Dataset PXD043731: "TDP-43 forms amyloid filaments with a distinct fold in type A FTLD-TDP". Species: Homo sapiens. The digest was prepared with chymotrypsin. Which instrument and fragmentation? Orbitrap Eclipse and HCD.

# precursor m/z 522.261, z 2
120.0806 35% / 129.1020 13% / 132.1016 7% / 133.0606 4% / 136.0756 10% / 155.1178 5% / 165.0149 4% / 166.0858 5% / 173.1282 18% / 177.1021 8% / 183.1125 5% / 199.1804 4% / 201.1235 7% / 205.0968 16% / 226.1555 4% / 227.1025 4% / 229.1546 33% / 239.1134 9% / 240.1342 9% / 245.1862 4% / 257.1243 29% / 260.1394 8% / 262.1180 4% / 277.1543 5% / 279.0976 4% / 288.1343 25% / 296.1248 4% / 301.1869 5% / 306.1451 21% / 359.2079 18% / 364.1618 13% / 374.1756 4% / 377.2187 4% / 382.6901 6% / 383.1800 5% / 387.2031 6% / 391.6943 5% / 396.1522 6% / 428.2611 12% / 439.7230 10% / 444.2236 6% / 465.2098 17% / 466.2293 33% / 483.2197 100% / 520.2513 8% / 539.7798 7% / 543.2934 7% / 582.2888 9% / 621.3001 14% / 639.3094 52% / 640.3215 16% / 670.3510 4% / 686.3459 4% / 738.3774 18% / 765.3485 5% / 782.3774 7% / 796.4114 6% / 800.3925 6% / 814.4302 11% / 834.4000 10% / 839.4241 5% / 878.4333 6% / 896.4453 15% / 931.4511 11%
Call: FGTVGVPEHT
Confidence: very high
Mods: none | Elemental formula: C47H70N12O15 | Calculated monoisotopic mass: 1042.5084 Da | Cleavages seen: 7 of 9 | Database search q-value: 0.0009 | Peptide ends: one end was not made by the enzyme | Order not shown by the fragments: P7-E8, H9-T10
Peak annotations: 257.1243 (y(2)), 483.2197 (y(4)), 582.2888 (y(5)), 639.3094 (y(6)), 738.3774 (y(7)), 839.4241 (y(8)), 896.4453 (y(9)), 205.0968 (b(2)), 306.1451 (b(3)), 239.1134 (y(2)-H2O), 465.2098 (y(4)-H2O), 621.3001 (y(6)-H2O), 878.4333 (y(9)-H2O), 439.7230 (y(9)-H2O++), 288.1343 (b(3)-H2O), 387.2031 (b(4)-H2O), 444.2236 (b(5)-H2O), 543.2934 (b(6)-H2O), 177.1021 (a(2)), 173.1282 (internal TV-CO), 183.1125 (internal TV-H2O), 201.1235 (internal TV), 227.1025 (internal PE), 364.1618 (internal PEH), 120.0806 (Imm-F)